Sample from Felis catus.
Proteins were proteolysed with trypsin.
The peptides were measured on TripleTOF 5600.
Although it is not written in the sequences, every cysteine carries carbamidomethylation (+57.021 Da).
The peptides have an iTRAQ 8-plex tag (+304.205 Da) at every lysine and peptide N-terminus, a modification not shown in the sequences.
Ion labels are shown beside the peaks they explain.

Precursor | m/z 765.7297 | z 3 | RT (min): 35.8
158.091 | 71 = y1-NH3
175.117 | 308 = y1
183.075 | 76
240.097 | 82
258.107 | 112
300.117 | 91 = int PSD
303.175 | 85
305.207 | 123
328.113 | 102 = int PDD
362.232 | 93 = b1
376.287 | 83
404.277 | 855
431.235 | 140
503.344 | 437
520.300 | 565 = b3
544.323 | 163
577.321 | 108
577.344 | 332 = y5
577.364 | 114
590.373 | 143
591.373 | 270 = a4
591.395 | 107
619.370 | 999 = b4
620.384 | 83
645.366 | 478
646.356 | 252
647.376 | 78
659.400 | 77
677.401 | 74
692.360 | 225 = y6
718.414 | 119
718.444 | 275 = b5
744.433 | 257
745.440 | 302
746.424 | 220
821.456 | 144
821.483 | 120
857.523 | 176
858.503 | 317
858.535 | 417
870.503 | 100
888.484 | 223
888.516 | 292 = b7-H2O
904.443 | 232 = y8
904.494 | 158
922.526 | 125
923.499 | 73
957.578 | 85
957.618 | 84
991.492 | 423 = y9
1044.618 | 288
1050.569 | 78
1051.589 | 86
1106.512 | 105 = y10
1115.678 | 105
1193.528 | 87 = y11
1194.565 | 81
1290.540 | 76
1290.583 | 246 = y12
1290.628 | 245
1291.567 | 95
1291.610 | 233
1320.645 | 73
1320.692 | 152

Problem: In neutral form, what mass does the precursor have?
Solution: Mass (neutral) 2294.167 Da, computed as (m/z − 1.00728) × 3.

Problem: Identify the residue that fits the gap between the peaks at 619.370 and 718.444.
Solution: Between the peaks lies a gap of 99.074, matching valine (V), for which the residue mass is 99.068.

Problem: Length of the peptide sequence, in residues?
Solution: Residues: 20.

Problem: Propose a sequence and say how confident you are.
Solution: GTGVVTSVPSDSPDDFAALR
Probability correct: 0.99
Looks chimeric with: VVSSSGTQEASVLVTIQQR [z=3] - y2 303.175, y3 431.235, b2 503.344, y5 645.366, y6 744.433, b8 1050.569